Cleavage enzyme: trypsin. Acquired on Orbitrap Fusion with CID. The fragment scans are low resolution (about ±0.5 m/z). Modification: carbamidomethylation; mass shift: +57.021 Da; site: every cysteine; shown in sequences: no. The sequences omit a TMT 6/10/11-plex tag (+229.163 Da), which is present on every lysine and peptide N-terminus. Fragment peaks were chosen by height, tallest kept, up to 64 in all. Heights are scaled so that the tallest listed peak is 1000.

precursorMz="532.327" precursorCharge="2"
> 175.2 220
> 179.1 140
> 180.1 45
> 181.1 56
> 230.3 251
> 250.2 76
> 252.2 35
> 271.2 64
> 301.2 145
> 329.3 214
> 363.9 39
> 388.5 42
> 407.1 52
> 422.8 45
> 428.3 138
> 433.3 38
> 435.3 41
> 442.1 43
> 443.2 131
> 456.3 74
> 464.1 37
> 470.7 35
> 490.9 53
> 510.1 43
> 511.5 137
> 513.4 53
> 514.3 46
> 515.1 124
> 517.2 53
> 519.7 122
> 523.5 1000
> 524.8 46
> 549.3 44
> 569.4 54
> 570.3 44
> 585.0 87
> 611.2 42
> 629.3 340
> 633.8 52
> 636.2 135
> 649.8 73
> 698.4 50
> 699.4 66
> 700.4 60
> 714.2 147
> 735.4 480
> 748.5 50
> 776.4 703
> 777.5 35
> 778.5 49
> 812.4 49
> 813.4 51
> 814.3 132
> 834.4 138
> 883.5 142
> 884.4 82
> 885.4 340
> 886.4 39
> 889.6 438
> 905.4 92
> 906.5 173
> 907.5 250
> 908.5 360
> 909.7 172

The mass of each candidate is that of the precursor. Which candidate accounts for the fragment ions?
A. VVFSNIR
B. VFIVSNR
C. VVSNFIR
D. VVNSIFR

Chosen: C (VVSNFIR).

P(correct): 99%
Labelled peaks:
175.2: y1
271.2: y2-17
301.2: a1
329.3: b1
428.3: b2
435.3: y3
515.1: b3
523.5: p-18^2
549.3: y4
629.3: b4
636.2: y5
735.4: y6
748.5: a5
776.4: b5
777.5: b5 13C
889.6: b6